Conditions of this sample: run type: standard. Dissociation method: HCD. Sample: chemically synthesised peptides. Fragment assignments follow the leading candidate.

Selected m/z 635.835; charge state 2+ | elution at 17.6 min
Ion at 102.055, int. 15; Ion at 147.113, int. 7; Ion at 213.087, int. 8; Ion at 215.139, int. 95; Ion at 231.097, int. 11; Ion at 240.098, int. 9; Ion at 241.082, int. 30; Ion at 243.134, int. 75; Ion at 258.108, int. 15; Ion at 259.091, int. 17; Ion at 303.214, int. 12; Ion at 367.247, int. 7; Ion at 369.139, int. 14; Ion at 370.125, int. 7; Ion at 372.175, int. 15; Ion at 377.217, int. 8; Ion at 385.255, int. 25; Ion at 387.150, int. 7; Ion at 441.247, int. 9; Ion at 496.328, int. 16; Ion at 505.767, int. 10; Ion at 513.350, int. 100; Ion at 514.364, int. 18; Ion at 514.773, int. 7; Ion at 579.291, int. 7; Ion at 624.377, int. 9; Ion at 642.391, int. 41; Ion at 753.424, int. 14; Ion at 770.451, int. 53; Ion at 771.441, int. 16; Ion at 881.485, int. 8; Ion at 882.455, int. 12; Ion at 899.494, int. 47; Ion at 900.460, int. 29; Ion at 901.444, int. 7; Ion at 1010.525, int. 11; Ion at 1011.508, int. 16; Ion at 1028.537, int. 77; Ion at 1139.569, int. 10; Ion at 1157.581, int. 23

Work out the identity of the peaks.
{"147.113": "y1 +K", "303.214": "y2 +R", "513.350": "y4 +PL", "642.391": "y5 +E", "770.451": "y6 +Q", "899.494": "y7 +E", "1028.537": "y8 +E", "514.773": "y8 2+", "1157.581": "y9 +E", "579.291": "y9 2+", "243.134": "b2 +LE", "372.175": "b3 +E", "496.328": "y4-NH3", "624.377": "y5-H2O", "753.424": "y6-NH3", "377.217": "y6-NH3 2+", "881.485": "y7-H2O", "441.247": "y7-H2O 2+", "1010.525": "y8-H2O", "1011.508": "y8-NH3", "505.767": "y8-H2O 2+", "1139.569": "y9-H2O", "215.139": "a2", "231.097": "EE-CO internal", "240.098": "EQ-H2O internal", "241.082": "EE-H2O internal", "258.108": "EQ internal", "259.091": "EE internal", "367.247": "PLR internal", "369.139": "EEQ-H2O internal", "387.150": "EEQ internal", "102.055": "immonium E"}

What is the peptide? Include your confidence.
LEEEQEPLRK
Probability correct: 99%
Lower-ranked matches: -